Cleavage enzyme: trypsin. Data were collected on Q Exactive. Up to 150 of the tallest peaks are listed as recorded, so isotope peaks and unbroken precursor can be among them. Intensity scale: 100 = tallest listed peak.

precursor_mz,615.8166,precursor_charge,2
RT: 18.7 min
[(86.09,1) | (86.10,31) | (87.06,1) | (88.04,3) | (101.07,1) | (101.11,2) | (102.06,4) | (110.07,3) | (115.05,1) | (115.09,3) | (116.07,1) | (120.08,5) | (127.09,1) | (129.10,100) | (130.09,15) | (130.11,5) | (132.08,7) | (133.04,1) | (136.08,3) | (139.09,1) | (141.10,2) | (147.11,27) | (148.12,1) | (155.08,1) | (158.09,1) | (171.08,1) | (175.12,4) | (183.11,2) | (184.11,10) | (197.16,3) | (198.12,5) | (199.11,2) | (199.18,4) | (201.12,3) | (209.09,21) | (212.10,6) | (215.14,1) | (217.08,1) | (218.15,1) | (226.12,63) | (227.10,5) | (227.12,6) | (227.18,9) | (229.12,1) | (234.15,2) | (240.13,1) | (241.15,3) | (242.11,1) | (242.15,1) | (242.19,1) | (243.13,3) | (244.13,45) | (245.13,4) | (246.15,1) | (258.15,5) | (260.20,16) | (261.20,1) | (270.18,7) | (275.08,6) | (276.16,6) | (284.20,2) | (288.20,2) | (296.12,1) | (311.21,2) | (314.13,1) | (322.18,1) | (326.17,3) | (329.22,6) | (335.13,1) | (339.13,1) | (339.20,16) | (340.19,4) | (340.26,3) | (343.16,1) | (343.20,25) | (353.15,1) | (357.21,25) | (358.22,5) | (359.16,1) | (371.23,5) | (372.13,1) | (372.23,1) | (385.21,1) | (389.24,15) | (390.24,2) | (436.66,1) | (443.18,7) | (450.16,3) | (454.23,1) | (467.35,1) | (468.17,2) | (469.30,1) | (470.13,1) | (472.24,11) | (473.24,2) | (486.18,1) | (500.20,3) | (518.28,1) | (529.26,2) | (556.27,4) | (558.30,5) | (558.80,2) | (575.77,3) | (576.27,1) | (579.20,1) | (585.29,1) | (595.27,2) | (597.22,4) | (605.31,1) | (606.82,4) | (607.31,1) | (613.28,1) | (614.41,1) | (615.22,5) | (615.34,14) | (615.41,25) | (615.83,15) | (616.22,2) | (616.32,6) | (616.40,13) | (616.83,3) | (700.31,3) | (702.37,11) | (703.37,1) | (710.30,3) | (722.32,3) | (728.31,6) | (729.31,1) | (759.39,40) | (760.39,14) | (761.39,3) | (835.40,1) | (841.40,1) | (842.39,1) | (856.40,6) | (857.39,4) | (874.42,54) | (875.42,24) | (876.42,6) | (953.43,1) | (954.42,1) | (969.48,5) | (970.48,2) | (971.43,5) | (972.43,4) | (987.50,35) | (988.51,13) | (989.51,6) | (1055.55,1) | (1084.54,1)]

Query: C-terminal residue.
K (lysine).

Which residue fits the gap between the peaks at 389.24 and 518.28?
Measured gap 129.04 versus residue mass 129.04: a match to glutamate (E).

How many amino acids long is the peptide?
Its length is 11 residues.

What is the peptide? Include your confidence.
DKIDGPSEEIK (prob. 0.99)

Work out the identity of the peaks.
m/z 147.11: y1
m/z 260.20: y2
m/z 389.24: y3
m/z 518.28: y4
m/z 605.31: y5
m/z 702.37: y6
m/z 759.39: y7
m/z 874.42: y8
m/z 987.50: y9
m/z 558.30: y10(2+)
m/z 244.13: b2
m/z 357.21: b3
m/z 472.24: b4
m/z 529.26: b5
m/z 842.39: b8
m/z 971.43: b9
m/z 129.10: y1-18
m/z 130.09: y1-17
m/z 242.19: y2-18
m/z 371.23: y3-18
m/z 856.40: y8-18
m/z 857.39: y8-17
m/z 969.48: y9-18
m/z 226.12: b2-18
m/z 227.10: b2-17
m/z 339.20: b3-18
m/z 340.19: b3-17
m/z 454.23: b4-18
m/z 953.43: b9-18
m/z 88.04: a1
m/z 329.22: a3
m/z 127.09: int. GP-28
m/z 155.08: int. GP
m/z 201.12: int. ID-28
m/z 215.14: int. EI-28
m/z 217.08: int. SE
m/z 229.12: int. ID
m/z 242.11: int. GPS
m/z 243.13: int. EI
m/z 296.12: int. PSE-18
m/z 314.13: int. PSE
m/z 443.18: int. PSEE
m/z 86.10: imm. L/I
m/z 101.11: imm. K
m/z 102.06: imm. E
m/z 130.11: y1-18 iso1
m/z 148.12: y1 iso1
m/z 227.12: b2-18 iso1
m/z 245.13: b2 iso1
m/z 261.20: y2 iso1
m/z 358.22: b3 iso1
m/z 372.23: y3-18 iso1
m/z 390.24: y3 iso1
m/z 473.24: b4 iso1
m/z 558.80: y10(2+) iso1
m/z 703.37: y6 iso1
m/z 760.39: y7 iso1
m/z 761.39: y7 iso2
m/z 875.42: y8 iso1
m/z 876.42: y8 iso2
m/z 954.42: b9-18 iso1
m/z 988.51: y9 iso1
m/z 989.51: y9 iso2

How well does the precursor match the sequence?
The mass error is +3.8 ppm, as the calculated m/z is 615.8142.

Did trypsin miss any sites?
1, after K2.